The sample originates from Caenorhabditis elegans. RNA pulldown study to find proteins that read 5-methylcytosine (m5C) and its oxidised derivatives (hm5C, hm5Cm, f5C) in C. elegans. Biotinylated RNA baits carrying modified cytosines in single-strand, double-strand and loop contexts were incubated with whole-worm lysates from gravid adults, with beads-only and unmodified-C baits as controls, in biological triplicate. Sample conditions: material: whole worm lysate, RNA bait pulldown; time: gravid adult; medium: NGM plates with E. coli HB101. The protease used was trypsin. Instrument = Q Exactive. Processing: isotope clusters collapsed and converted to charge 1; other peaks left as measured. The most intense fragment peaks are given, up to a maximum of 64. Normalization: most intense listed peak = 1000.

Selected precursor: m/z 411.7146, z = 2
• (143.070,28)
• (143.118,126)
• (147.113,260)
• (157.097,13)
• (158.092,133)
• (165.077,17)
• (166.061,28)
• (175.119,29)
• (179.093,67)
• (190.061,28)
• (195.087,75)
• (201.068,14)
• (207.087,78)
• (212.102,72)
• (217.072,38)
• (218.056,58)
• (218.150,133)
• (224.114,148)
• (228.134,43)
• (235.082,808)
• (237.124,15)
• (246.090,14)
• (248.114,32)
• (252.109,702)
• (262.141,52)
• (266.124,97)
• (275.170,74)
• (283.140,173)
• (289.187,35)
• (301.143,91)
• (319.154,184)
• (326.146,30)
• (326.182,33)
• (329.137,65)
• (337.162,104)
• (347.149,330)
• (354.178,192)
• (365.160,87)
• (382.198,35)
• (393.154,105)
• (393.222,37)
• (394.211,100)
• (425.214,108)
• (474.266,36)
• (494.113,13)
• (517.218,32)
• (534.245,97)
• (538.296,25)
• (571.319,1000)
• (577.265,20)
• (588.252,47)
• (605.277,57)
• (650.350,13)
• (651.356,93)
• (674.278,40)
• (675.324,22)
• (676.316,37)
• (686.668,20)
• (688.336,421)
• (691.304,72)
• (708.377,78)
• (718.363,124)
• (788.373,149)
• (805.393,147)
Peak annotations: y1 147.11, int. PN 212.10, y2 218.15, a2 224.11, b2-NH3 235.08, b2 252.11, int. PNA 283.14, y3 289.19, int. PNAA 354.18, int. PNAAA 425.21, y5 474.27, b5-NH3 517.22, b5 534.25, y6 571.32, b6-NH3 588.25, b6 605.28, b7 676.32, y7 708.38
Call: NHPNAAAK [near certain, 99%]
Chemical formula: C34H55N13O11
Precursor error: +0.3 ppm
Share of listed intensity explained: 54%
Backbone bonds with an ion: 6 of 7
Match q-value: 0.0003
Protein's organism: Caenorhabditis elegans
Measured neutral mass: 821.415 Da